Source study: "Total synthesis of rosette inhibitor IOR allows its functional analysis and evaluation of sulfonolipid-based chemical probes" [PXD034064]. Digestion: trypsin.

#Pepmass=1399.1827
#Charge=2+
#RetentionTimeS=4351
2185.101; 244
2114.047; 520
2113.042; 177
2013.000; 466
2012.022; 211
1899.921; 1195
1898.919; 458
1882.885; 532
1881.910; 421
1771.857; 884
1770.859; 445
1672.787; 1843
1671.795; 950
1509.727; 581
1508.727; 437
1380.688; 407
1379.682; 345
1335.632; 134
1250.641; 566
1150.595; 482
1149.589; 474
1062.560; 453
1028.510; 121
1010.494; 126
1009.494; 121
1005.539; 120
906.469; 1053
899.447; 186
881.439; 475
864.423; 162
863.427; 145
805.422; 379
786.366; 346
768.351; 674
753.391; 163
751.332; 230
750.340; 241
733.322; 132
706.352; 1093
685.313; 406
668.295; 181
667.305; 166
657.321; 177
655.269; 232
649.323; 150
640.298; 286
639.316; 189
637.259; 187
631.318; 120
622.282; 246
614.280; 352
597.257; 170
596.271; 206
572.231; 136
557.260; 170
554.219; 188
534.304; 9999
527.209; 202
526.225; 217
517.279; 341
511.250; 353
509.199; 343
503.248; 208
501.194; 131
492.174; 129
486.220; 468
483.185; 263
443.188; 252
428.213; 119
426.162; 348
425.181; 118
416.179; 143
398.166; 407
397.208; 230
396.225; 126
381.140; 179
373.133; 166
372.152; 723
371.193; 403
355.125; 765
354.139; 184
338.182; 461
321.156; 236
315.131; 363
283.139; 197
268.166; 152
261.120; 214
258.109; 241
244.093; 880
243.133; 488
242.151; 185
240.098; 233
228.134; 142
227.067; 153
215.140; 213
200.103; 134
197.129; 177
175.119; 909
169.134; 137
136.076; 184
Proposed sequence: LEQDQATIQVYEETSGVTVGDPVYR
Confidence in the match: almost certain, 99%
Modified residues: none
Elemental formula: C121H189N31O45
Calculated mass: 2796.3454 Da
Precursor mass error: +2.0 ppm
Intensity explained: 75%
Bonds covered: 21 of 24
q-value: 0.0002
Protein's organism: Salpingoeca rosetta
Fragment assignments:
- 175.12: y1
- 338.18: y2
- 534.30: y4
- 706.35: y6
- 805.42: y7
- 906.47: y8
- 1005.54: y9
- 1062.56: y10
- 1149.59: y11
- 1250.64: y12
- 1379.68: y13
- 1508.73: y14
- 1671.80: y15
- 1770.86: y16
- 1898.92: y17
- 2113.04: y19
- 243.13: b2
- 371.19: b3
- 486.22: b4
- 614.28: b5
- 685.31: b6
- 786.37: b7
- 899.45: b8
- 321.16: y2-NH3
- 517.28: y4-NH3
- 631.32: y5-H2O
- 596.27: b5-H2O
- 597.26: b5-NH3
- 667.31: b6-H2O
- 668.30: b6-NH3
- 768.35: b7-H2O
- 881.44: b8-H2O
- 1009.49: b9-H2O
- 215.14: a2
- 657.32: a6
- 169.13: internal PV-CO
- 197.13: internal PV
- 200.10: internal QA
- 228.13: internal QV
- 240.10: internal EQ-H2O
- 242.15: internal IQ
- 244.09: internal QD
- 258.11: internal EQ
- 315.13: internal DQA
- 355.13: internal EQD-H2O
- 372.15: internal QDQ
- 373.13: internal EQD
- 416.18: internal DQAT
- 443.19: internal QDQA
- 501.19: internal EQDQ
- 136.08: imm Y
- 1010.49: b9-H2O 13C
- 1150.60: y11 13C
- 1380.69: y13 13C
- 1509.73: y14 13C
- 1672.79: y15 13C
- 1771.86: y16 13C